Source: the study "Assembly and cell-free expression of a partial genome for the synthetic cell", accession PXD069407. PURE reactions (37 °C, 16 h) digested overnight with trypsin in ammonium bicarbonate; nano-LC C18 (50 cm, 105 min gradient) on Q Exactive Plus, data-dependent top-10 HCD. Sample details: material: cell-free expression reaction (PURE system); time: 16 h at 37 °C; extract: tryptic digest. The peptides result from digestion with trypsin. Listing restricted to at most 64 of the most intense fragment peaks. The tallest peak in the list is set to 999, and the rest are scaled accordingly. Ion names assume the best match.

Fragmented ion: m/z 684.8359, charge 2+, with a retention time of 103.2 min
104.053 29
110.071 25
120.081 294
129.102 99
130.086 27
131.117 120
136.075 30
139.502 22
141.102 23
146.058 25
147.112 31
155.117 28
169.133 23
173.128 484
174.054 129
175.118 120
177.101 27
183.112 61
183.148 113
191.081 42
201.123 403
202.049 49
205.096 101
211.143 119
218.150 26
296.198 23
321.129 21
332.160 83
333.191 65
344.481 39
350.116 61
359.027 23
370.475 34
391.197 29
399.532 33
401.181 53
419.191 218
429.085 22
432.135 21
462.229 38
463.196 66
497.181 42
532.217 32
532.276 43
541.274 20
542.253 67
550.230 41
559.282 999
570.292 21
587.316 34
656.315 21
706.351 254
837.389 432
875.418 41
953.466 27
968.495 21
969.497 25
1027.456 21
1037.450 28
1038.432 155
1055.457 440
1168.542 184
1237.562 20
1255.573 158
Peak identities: 175.118 [y1]; 333.191 [y3]; 462.229 [y4]; 559.282 [y5]; 706.351 [y6]; 837.389 [y7]; 1055.457 [y8]; 1168.542 [y9]; 1255.573 [y10]; 201.123 [b2]; 532.276 [b4]; 541.274 [y5-H2O]; 542.253 [y5-NH3]; 1037.450 [y8-H2O]; 1038.432 [y8-NH3]; 1237.562 [y10-H2O]; 183.112 [b2-H2O]; 296.198 [b3-H2O]; 173.128 [a2]; 332.160 [internal-IW(diox)]; 350.116 [internal-W(diox)M]; 401.181 [internal-SIW(diox)-H2O]; 419.191 [internal-SIW(diox)]; 463.196 [internal-IW(diox)M]; 497.181 [internal-W(diox)MF]; 550.230 [internal-SIW(diox)M]; 104.053 [imm. M]; 120.081 [imm. F]
Top candidate: ISIW(diox)MFPEGTR (probable)
Theoretical neutral mass: 1367.6544 Da | Share of listed intensity explained: 76% | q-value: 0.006 | Order not shown by the fragments: G9-T10